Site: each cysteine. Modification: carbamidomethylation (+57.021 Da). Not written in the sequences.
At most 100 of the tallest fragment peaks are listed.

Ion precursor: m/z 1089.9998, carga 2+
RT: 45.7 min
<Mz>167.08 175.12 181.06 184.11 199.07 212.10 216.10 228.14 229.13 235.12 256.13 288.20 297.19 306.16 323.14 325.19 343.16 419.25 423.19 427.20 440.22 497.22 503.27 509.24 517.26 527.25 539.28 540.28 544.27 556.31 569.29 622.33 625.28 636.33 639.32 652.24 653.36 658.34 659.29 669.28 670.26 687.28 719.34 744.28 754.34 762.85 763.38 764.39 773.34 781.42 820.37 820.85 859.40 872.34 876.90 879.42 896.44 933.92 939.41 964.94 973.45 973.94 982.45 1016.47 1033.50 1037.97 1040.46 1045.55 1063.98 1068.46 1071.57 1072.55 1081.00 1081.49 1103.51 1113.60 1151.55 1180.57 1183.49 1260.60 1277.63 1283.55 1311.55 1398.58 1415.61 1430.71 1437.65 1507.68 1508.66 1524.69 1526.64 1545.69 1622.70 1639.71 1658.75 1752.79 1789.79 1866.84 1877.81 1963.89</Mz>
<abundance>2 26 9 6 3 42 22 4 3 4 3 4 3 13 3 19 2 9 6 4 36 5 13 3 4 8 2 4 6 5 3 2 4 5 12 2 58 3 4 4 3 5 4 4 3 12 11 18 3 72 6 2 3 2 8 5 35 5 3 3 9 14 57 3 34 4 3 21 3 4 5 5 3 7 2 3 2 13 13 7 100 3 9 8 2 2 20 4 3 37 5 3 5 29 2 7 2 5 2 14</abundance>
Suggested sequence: SQPNLDSCPFHDQPHLMR (99%)
Explained intensity: 81% | Source protein: Cystatin-C-like (LOC113937592, A0A6J2C4F2) | Location: 105-122
Annotation:
175.12 y1
184.11 internal PN-CO
199.07 b2-NH3
212.10 internal PN
216.10 b2
228.14 internal NL
235.12 internal PH
306.16 y2
325.19 internal PNL
343.16 internal NLD
419.25 y3
427.20 b4
440.22 internal PNLD
497.22 internal PFHD
527.25 internal PNLDS
539.28 y4-NH3
540.28 b5
556.31 y4
636.33 y5-NH3
639.32 y10^2
653.36 y5
687.28 internal PNLDSC
719.34 y11^2
754.34 y12-NH3^2
762.85 y12^2
764.39 y6-NH3
781.42 y6
820.37 y13^2
876.90 y14^2
879.42 y7-NH3
896.44 y7
933.92 y15^2
973.45 y16-H2O^2
973.94 y16-NH3^2
982.45 y16^2
1016.47 y8-NH3
1033.50 y8
1037.97 y17-NH3^2
1081.00 precursor-H2O^2
1081.49 precursor-NH3^2
1180.57 y9
1260.60 y10-NH3
1277.63 y10
1283.55 b11
1398.58 b12
1437.65 y11
1524.69 y12
1526.64 b13
1622.70 y13-NH3
1639.71 y13
1752.79 y14
1866.84 y15
1963.89 y16

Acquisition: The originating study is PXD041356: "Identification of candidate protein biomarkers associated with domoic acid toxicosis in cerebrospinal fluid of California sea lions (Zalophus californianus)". Species of origin: Zalophus californianus. The sample: material: cerebrospinal fluid; setting: stranded animals in rehabilitation, collected post-mortem. Proteins were subjected to digestion with trypsin. The data come from Orbitrap Fusion Lumos.